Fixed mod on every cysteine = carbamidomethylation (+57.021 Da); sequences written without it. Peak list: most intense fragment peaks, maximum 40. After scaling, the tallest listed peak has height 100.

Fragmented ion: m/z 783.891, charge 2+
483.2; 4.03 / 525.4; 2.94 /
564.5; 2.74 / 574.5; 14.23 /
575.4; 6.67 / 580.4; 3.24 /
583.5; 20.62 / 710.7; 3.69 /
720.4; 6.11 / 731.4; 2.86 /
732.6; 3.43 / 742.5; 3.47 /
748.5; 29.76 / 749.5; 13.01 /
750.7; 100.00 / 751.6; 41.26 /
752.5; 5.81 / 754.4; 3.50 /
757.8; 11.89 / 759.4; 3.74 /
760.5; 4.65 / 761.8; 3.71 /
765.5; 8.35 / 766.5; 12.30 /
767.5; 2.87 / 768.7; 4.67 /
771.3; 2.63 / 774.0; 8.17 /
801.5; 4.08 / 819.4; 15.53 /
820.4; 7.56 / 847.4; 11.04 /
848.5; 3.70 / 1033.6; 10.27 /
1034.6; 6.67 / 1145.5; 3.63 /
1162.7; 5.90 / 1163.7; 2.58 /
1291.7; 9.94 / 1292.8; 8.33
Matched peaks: 580.4 y5 | 748.5 y7 | 847.4 y8 | 1033.6 y10 | 1162.7 y11 | 1291.7 y12 | 720.4 b6 | 819.4 b7 | 731.4 y7-NH3 | 801.5 b7-H2O | 749.5 y7 M+1 | 820.4 b7 M+1 | 848.5 y8 M+1 | 1034.6 y10 M+1 | 1163.7 y11 M+1
Rank 1: FKEEGEVPASAFQK [confident]
Modified residues: none; Molecular formula: C71H107N17O23; Explained intensity: 32%; Backbone bonds with an ion: 6 of 13; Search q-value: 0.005; Species: Homo sapiens; Measured neutral mass: 1565.767 Da

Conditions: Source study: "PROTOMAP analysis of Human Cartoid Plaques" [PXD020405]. The analysed material came from Homo sapiens. The sample: material: carotid atherosclerotic plaque tissue; clinical group: carotid atherosclerosis; method: SDS-PAGE in-gel tryptic digest, label-free LC-MS/MS; fraction: gel band 14. Enzyme used for proteolysis: trypsin. Which fragmentation method? CID. Low-resolution MS/MS; allow 0.5 m/z on fragment masses.